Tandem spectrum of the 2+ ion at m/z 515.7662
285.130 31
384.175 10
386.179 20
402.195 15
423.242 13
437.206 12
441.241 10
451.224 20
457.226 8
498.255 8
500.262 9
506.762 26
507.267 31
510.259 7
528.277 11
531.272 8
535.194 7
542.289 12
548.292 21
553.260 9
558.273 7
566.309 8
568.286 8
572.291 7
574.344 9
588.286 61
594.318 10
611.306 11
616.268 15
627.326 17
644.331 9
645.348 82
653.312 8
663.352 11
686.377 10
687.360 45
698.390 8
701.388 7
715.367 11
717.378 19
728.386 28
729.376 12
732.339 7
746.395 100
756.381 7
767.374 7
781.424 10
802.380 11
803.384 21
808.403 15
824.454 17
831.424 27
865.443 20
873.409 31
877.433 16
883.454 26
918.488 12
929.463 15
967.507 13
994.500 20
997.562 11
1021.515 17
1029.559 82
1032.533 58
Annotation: y5 (548.292); y6 +P (645.348); y7 +T (746.395); y8 +H (883.454); b2 +FH (285.130); b3 +T (386.179); b8(2+) (457.226); y4-H2O (402.195); y5-NH3 (531.272); y6-H2O (627.326); y7-H2O (728.386); y7-NH3 (729.376); y8-H2O (865.443); b7-H2O (808.403); parent-H2O(2+) (506.762); internal-TPKN (441.241); internal-PKNTS (528.277); parent-H2O(2+) iso1 (507.267)
Ranking:
- FHTPKNTSV (99%)
Elemental formula: C46H71N13O14; Error: -6.3 ppm; Matched intensity: 39%; Backbone bonds with an ion: 5 of 8; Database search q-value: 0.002; Protein match: ATP-dependent zinc metalloprotease YME1L1 (YME1L1, Q96TA2); Organism: Homo sapiens; Observed mass: 1029.518 Da; Residues whose order the peaks leave open: K5-S8
Another precursor seems to contribute: GTADVHFER (2+, m/z 516.25): y3 (451.224); y4 (588.286); y6 (802.380); y7 (873.409)

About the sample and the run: The sample is from Homo sapiens. The sample: material: pleural effusion cells; clinical group: epithelioid malignant pleural mesothelioma; extract: HLA class I peptides (W6/32 immunoprecipitation). No digest: the peptides were measured without adding a protease. Data were collected on Bruker Daltonics timsTOF series.